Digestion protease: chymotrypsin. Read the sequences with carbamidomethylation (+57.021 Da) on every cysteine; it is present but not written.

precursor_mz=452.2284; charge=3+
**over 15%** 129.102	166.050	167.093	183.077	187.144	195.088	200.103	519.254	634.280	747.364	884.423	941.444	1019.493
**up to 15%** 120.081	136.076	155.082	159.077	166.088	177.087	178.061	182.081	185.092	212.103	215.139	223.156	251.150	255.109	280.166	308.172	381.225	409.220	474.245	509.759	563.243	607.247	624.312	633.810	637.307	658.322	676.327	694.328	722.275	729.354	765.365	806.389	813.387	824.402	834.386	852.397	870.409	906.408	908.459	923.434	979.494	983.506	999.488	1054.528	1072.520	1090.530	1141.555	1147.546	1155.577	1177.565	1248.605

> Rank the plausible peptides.
AQTIGHLDRDASA (prob. 0.99)

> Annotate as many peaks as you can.
mz,ion
941.444,y9+
747.364,y7+
187.144,internal TI-CO
884.423,y8+
634.280,y6+
519.254,y5+
195.088,internal GH
183.077,b2-NH3+
200.103,b2+
167.093,internal GH-CO
1054.528,y10+
177.087,y2+
308.172,internal IGH
633.810,y12-NH3++
1248.605,b12-NH3+
215.139,internal TI
923.434,y9-H2O+
1090.530,b10-NH3+
1155.577,y11+
729.354,y7-H2O+
251.150,internal HL
409.220,internal TIGH
223.156,internal HL-CO
624.312,b12-H2O++
159.077,y2-H2O+

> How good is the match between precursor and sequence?
The theoretical m/z is 452.2285, which gives an error of -0.2 ppm.

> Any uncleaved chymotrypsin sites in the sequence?
The chain stayed uncut after L7, which makes 1.